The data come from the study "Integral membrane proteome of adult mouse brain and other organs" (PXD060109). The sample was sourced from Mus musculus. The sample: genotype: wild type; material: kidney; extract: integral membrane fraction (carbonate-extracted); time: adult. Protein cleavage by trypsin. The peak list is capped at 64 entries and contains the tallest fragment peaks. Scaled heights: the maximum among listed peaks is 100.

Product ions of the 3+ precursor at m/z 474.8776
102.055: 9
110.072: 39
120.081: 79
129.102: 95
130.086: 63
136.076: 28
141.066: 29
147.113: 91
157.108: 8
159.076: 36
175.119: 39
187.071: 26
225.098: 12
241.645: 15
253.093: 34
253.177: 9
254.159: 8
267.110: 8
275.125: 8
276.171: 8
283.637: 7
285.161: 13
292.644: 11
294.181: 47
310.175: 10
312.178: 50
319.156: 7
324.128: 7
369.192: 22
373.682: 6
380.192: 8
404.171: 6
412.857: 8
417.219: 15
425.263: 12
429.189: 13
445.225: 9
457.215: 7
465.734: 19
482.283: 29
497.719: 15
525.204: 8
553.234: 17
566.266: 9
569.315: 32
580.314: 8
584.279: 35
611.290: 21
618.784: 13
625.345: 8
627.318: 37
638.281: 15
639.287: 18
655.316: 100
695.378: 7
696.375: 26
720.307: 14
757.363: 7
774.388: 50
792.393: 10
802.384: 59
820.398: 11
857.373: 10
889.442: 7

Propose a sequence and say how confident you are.
GEIEHHC(triox)SGLHR
Reliability: 0.90

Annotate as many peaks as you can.
175.119: y1 +R, 312.178: y2 +H, 425.263: y3 +L, 482.283: y4 +G, 241.645: y4²⁺, 569.315: y5 +S, 285.161: y5²⁺, 720.307: y6 +C(triox), 857.373: y7 +H, 429.189: y7²⁺, 497.719: y8²⁺ +H, 618.784: y10²⁺ +IE, 412.857: y10³⁺, 187.071: b2 +GE, 566.266: b5 +IEH, 283.637: b5²⁺, 157.108: y1-H2O, 553.234: y9-H2O²⁺, 159.076: a2, 380.192: IEH internal, 404.171: EHH internal, 102.055: Imm-E, 110.072: Imm-H